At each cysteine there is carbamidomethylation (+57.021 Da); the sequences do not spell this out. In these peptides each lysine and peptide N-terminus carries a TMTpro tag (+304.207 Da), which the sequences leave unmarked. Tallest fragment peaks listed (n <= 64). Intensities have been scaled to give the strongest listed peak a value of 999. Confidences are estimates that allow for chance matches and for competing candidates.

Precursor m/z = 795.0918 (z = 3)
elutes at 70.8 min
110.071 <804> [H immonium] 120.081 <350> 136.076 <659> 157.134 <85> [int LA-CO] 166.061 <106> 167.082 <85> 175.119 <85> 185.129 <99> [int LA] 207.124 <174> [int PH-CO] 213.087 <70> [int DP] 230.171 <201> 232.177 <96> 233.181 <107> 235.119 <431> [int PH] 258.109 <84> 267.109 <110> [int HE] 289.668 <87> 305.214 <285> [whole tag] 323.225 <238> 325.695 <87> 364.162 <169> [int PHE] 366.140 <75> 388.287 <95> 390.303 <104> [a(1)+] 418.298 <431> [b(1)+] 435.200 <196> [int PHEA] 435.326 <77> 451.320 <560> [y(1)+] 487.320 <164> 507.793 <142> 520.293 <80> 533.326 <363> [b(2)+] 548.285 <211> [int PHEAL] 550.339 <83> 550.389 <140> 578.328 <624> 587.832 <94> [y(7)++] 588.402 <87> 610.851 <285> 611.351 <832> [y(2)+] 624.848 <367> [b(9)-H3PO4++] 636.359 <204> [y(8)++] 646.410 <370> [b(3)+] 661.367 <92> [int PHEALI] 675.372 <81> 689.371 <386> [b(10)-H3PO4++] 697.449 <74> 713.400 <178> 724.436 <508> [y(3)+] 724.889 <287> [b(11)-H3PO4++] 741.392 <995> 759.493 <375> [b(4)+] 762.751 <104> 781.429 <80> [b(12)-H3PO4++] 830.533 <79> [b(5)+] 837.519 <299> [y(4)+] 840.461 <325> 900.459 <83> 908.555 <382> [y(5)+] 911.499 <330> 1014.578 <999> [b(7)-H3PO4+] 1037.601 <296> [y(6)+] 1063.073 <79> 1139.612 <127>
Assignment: IDLLAS[Phospho]DPHEALICK
P(correct): 0.99
Mods: phosphorylation on S6 | Monoisotopic mass: 2382.2515 Da | Matched intensity: 60% | Backbone bonds with an ion: 13 of 14 | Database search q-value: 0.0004 | Source protein: Breast cancer type 1 susceptibility protein (BRCA1, P38398) | Species: Homo sapiens | Precursor neutral mass: 2382.254 Da

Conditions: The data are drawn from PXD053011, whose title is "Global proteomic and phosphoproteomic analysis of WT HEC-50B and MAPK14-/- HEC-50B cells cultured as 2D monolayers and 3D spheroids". The sample derives from Homo sapiens. Sample conditions: strain: HEC-50B; material: cells; time: 12 days culture; extract: phosphopeptides (Fe-NTA enrichment); mixed conditions: wild type and MAPK14 knockout, 2D monolayer and 3D spheroid; fraction: 2. Cleaved with trypsin. Recorded with HCD fragmentation (instrument: Orbitrap Exploris 480).